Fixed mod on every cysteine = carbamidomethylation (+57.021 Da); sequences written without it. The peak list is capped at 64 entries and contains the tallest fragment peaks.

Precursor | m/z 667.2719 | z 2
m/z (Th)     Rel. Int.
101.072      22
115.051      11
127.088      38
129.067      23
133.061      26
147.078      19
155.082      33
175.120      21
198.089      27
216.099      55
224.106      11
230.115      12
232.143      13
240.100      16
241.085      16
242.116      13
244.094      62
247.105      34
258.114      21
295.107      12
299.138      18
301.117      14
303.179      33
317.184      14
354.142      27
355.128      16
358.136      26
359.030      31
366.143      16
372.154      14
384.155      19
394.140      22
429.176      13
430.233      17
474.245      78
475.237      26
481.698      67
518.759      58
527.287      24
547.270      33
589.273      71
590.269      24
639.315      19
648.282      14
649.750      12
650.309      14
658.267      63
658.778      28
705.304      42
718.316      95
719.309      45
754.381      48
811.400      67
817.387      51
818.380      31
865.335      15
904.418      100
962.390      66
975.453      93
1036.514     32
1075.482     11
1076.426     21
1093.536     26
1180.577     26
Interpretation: QENPCGPCSER (0.99)
Molecular formula: C50H80N18O21S2; Calculated mass: 1332.5187 Da; Precursor error: +7.9 ppm; Matched intensity: 21%; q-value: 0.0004; Organism: Homo sapiens; Precursor neutral mass: 1332.529 Da
Peak assignments: 101.072 = a1; 175.120 = y1; 230.115 = a2; 240.100 = b2-H2O; 241.085 = b2-NH3; 354.142 = b3-H2O; 355.128 = b3-NH3; 372.154 = b3; 481.698 = y8^2; 648.282 = y5; 658.267 = p-H2O^2; 705.304 = y6; 865.335 = y7; 962.390 = y8; 1076.426 = y9

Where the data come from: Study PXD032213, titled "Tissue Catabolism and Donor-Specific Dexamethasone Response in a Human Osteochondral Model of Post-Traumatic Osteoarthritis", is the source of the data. The biological material was derived from Homo sapiens. Recorded for this sample: material: explant culture medium; clinical group: normal (Collins grade 0-1); treatment: mechanical injury + TNF-alpha/IL-6/sIL-6R; dose: 60% strain impact; 25 ng/mL TNF-alpha + 50 ng/mL IL-6 + 250 ng/mL sIL-6R; time: pooled medium days 3-21; medium: low-glucose phenol red-free DMEM. Digest: trypsin. The instrument in this experiment was Q Exactive HF-X; ions were fragmented by HCD.